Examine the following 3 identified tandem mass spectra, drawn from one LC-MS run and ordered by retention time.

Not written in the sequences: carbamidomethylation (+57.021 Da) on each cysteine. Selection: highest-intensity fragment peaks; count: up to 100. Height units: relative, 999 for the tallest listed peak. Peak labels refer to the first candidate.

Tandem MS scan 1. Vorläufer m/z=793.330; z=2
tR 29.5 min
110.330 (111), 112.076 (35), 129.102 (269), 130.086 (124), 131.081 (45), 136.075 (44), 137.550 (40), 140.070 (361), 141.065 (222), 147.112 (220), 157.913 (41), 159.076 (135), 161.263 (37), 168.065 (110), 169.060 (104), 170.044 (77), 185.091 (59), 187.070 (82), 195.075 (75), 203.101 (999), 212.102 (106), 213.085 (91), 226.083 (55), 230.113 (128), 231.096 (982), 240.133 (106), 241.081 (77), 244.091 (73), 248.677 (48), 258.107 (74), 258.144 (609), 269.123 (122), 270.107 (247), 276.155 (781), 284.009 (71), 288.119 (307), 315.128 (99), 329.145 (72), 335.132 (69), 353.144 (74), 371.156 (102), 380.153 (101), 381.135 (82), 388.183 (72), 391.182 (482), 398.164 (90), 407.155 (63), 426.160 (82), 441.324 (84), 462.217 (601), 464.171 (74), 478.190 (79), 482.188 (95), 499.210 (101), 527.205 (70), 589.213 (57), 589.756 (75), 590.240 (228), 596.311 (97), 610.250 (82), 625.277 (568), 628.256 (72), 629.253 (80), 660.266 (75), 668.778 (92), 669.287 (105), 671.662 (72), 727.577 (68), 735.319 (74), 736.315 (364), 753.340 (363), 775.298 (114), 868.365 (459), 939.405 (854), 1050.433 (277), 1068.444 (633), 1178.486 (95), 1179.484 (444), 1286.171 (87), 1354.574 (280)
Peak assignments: y1 +K (147.112), y2 +E (276.155), y3 +D (391.182), y4 +A (462.217), y5 +Y (625.277), y6 +Q (753.340), y7 +D (868.365), y8 +A (939.405), y9 +E (1068.444), y12 +GTQ (1354.574), b2 +TE (231.096), b3 +G (288.119), y1-H2O (129.102), y1-NH3 (130.086), y2-H2O (258.144), y6-NH3 (736.315), y9-H2O (1050.433), y10-H2O (1178.486), y10-NH3 (1179.484), y10-H2O²⁺ (589.756), y10-NH3²⁺ (590.240), y12-H2O²⁺ (668.778), b2-H2O (213.085), b3-H2O (270.107), b4-H2O (371.156), b5-H2O (499.210), b6-H2O (628.256), a2 (203.101), internal GT-CO (131.081), internal GT-H2O (141.065), internal GT (159.076), internal EG-H2O (169.060), internal EG (187.070), internal TQ-H2O (212.102), internal TQ (230.113), internal DQ (244.091), internal QE (258.107), internal ADQ (315.128), internal QEA (329.145), internal DQY (407.155), internal ADQY (478.190), imm(Y) (136.075)
Proposed peptides: {"TEGTQEADQYADEK at M+1": 0.90}

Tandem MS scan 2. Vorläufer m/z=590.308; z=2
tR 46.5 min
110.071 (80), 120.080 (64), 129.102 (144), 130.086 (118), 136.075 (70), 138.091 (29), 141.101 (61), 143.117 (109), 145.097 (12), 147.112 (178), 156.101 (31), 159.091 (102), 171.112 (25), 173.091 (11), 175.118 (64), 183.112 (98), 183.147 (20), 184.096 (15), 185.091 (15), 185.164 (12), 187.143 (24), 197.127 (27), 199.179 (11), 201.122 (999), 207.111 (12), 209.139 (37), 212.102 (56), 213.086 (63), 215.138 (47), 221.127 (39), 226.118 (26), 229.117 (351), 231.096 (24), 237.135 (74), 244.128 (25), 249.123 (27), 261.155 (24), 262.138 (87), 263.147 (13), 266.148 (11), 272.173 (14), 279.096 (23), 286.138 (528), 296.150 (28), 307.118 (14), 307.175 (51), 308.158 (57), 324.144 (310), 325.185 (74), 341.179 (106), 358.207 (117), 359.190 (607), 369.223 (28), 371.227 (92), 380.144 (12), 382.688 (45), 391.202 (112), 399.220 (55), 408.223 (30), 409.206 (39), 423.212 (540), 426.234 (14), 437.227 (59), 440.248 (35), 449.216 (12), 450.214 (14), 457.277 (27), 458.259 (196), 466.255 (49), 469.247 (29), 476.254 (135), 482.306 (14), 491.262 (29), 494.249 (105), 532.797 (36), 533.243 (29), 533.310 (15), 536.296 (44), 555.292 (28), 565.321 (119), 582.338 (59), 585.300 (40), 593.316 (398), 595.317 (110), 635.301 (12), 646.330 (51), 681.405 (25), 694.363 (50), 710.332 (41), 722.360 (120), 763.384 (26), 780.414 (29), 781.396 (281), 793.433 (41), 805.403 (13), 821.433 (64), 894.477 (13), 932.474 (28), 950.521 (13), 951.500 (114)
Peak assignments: y1 +K (147.112), y2 +N(+0.98) (262.138), y3 +P (359.190), y4 +V (458.259), y5 +H (595.317), y6 +W (781.396), y6²⁺ (391.202), y7 +I (894.477), y8 +G (951.500), y8²⁺ (476.254), y9²⁺ +L (532.797), b2 +DL (229.117), b3 +G (286.138), b4 +I (399.220), b5 +W (585.300), b6 +H (722.360), b7 +V (821.433), y1-H2O (129.102), y1-NH3 (130.086), y2-H2O (244.128), y3-H2O (341.179), y4-H2O (440.248), y6-NH3²⁺ (382.688), a2 (201.122), a4 (371.227), a6 (694.363), a7 (793.433), internal LG-CO (143.117), internal LG (171.112), internal PN(+0.98)-CO (185.091), internal VP (197.127), internal HV-CO (209.139), internal PN(+0.98) (213.086), internal HV (237.135), internal WH-CO (296.150), internal WH (324.144), internal WHV (423.212), internal IWH (437.227), internal GIWH (494.249), internal IWHV (536.296), imm(H) (110.071), imm(W) (159.091)
Proposed peptides: {"DLGIWHVPN(+0.98)K": 0.99}

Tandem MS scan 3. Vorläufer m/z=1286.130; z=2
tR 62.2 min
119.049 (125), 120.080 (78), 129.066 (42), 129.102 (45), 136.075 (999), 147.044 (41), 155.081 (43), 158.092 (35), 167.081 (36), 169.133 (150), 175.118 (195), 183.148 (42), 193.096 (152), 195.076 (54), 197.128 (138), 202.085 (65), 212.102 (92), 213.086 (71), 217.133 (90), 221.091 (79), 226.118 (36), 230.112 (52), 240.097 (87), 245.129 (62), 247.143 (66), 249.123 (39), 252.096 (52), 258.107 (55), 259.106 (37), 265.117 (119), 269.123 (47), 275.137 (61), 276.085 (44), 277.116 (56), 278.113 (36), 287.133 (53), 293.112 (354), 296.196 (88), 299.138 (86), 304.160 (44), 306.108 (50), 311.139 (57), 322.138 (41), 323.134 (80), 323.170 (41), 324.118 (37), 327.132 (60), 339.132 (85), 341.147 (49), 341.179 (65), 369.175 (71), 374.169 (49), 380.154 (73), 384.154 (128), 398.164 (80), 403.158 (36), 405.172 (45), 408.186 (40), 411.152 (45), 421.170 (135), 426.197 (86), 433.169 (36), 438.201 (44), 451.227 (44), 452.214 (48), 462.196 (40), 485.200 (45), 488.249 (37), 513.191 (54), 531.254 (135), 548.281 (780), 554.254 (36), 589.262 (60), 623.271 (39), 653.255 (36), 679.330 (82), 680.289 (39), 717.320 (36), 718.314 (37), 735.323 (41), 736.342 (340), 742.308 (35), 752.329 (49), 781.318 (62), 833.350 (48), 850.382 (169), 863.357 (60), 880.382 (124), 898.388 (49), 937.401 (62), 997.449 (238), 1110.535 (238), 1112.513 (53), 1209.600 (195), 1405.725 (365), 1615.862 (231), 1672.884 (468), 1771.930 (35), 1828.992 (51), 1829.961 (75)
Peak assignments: y1 +R (175.118), y2 +E (304.160), y3 +F (451.227), y4 +P (548.281), y6 +GM (736.342), y7 +N (850.382), y8 +F (997.449), y9 +L (1110.535), y10 +V (1209.600), y12 +PV (1405.725), y14 +PL (1615.862), y15 +G (1672.884), y16 +V (1771.930), y17 +G (1828.992), b2 +GY (221.091), b3 +Y (384.154), b4 +E (513.191), b6 +QT (742.308), b8 +GV (898.388), y1-NH3 (158.092), y2-NH3 (287.133), y4-NH3 (531.254), y7-NH3 (833.350), b7-H2O (781.318), b8-H2O (880.382), b9-H2O (937.401), a2 (193.096), a4 (485.200), internal GP (155.081), internal PV-CO (169.133), internal PV (197.128), internal QT-H2O (212.102), internal PF-CO (217.133), internal QT (230.112), internal EQ-H2O (240.097), internal PF (245.129), internal FE-CO (249.123), internal EQ (258.107), internal FE-H2O (259.106), internal YE-CO (265.117), internal FE (277.116), internal YE (293.112), internal PVV (296.196), internal YY-CO (299.138), internal YY (327.132), internal PFE (374.169), internal YEQ-H2O (403.158), internal YEQ (421.170), imm(F) (120.080), imm(Y) (136.075)
Proposed peptides: {"GYYEQTGVGPLPVVLFNGMPFER at M+1": 0.90}

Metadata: Species of origin: Homo sapiens. The digesting enzyme was trypsin. Fragmentation = HCD.